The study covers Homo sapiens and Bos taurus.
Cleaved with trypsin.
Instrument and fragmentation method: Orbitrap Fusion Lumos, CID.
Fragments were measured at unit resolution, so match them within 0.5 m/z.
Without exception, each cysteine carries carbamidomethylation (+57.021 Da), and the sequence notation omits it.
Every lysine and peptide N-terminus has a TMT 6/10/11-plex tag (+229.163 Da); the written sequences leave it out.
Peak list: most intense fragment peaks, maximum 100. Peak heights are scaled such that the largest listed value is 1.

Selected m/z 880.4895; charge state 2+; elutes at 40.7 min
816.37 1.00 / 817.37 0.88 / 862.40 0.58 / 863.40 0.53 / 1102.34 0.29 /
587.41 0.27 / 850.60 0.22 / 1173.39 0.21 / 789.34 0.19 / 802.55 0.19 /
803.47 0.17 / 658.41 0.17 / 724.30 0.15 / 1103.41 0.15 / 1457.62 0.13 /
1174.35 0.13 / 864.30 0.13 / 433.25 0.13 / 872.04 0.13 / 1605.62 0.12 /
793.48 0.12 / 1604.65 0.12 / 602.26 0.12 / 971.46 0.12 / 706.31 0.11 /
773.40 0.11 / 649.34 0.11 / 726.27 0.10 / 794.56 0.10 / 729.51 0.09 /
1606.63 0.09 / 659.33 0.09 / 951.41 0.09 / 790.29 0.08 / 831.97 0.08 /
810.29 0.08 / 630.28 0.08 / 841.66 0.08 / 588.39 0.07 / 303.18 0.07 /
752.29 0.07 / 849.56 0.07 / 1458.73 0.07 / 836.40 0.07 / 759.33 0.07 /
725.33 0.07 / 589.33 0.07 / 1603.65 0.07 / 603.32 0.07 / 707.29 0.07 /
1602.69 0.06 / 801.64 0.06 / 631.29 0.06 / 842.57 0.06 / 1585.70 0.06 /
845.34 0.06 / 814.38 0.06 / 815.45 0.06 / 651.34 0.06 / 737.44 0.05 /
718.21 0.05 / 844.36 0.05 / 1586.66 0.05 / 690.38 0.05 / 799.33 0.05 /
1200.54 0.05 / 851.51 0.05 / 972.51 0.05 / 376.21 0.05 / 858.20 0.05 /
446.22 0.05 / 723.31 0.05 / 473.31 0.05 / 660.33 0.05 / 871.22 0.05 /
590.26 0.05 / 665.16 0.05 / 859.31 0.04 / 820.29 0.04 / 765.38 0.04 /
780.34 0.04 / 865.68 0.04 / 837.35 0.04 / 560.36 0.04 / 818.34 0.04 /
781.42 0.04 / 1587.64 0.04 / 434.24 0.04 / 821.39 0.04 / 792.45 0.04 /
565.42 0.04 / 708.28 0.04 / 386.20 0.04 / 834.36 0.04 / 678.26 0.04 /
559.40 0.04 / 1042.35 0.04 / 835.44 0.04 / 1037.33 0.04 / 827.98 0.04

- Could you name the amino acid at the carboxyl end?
  R, that is, arginine.

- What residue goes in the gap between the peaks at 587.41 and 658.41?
  The spacing of 71.00 matches alanine (A), whose residue mass is 71.04.

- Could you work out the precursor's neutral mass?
  The neutral mass is 1758.964 Da, from (m/z − 1.00728) × 2.

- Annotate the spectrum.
  303.18 = y2, 559.40 = a1, 587.41 = b1, 588.39 = b1 M+1, 630.28 = a2, 658.41 = b2, 659.33 = b2 M+1, 718.21 = y6, 729.51 = b10++, 737.44 = b3-H2O, 789.34 = y7, 790.29 = y7 M+1, 793.48 = b11++, 814.38 = a4, 971.46 = b5, 972.51 = b5 M+1, 1102.34 = y10, 1103.41 = y10 M+1, 1173.39 = y11, 1174.35 = y11 M+1, 1200.54 = b8, 1457.62 = b10, 1458.73 = b10 M+1, 1585.70 = b11, 1586.66 = b11 M+1

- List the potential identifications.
  * KAPSEASAQEQR, probability 0.99

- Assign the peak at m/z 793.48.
  m/z 793.48, ion b11++, the first 11 residues (KAPSEASAQEQ), charge 2+.